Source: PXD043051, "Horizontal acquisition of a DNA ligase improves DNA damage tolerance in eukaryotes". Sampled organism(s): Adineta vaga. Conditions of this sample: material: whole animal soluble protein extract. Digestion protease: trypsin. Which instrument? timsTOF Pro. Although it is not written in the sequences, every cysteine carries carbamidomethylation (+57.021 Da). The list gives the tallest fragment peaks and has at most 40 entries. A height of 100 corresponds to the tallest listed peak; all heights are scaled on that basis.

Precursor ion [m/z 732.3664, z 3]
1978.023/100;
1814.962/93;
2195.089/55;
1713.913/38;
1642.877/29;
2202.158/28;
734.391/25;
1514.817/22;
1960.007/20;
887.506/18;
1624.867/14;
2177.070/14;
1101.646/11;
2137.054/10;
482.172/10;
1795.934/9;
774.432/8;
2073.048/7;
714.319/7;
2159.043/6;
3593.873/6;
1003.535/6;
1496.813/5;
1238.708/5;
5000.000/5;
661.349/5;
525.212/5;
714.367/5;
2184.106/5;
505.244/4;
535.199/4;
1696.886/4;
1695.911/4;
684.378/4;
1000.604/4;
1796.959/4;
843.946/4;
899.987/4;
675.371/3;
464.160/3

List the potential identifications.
{"GCYTAQFEHTIILRPTCK": "99%"}

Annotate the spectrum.
1978.023 = y16, 1814.962 = y15, 2195.089 = precursor, 1713.913 = y14, 1642.877 = y13, 1514.817 = y12, 1960.007 = y16-18, 1624.867 = y13-18, 1101.646 = y9, 482.172 = b4, 774.432 = y6, 1496.813 = y12-18, 1238.708 = y10, 661.349 = y5, 505.244 = y4, 535.199 = b5-18, 1696.886 = y14-17, 1695.911 = y14-18, 684.378 = y11^2, 1000.604 = y8, 1796.959 = y15-18, 675.371 = y11-18^2, 464.160 = b4-18

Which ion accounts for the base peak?
Identity of m/z 1978.023: y16 - the last 16 residues (YTAQFEHTIILRPTCK), charge 1+.

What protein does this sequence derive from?
Methionine aminopeptidase 2 (XAT740_LOCUS39149, A0A815SMX4, Adineta ricciae), residues 472 to 489; it is shared, with other genes numbering 10.